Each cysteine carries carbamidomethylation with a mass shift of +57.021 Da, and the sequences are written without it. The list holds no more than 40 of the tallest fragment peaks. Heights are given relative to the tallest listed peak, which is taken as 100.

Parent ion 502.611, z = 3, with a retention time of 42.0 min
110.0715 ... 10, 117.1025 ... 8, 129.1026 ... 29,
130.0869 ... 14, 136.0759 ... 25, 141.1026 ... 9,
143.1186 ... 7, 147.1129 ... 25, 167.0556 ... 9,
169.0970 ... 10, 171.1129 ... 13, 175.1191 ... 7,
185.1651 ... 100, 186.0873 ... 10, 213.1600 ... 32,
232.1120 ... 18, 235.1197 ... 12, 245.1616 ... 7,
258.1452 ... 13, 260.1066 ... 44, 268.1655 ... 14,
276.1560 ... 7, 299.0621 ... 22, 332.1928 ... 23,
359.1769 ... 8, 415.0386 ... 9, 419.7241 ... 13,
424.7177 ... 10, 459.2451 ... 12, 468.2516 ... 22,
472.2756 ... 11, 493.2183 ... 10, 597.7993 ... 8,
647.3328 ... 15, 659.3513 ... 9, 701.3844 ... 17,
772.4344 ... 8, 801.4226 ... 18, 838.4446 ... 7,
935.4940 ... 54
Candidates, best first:
  VIVCVPHGATPVEK [0.99]
Molecular formula: C67H112N18O19S | Monoisotopic mass: 1504.8072 Da | Matched intensity: 67% | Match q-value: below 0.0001 | Order not fixed by the main ion series: V1-I2, C4-V5, G8-T10, P11-V12
Annotated peaks: a2+ (185.17) | y9+ (935.49) | internal-VC (260.11) | b2+ (213.16) | y1-H2O+ (129.10) | y1+ (147.11) | y9++ (468.25) | internal-VC-CO (232.11) | y7+ (701.38) | y12++ (647.33) | y1-NH3+ (130.09) | y8++ (419.72) | y2-H2O+ (258.15) | y9-H2O++ (459.25) | internal-PH (235.12) | y4+ (472.28) | immonium H (110.07) | y11++ (597.80) | internal-VCV (359.18) | y8+ (838.44) | y2+ (276.16)

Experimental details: The sample was taken from Paracoccus denitrificans PD1222. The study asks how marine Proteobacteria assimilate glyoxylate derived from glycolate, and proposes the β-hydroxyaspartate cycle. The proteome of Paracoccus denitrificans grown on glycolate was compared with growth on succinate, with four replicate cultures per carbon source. Enzymatic digestion was performed using trypsin. Instrument = Q Exactive.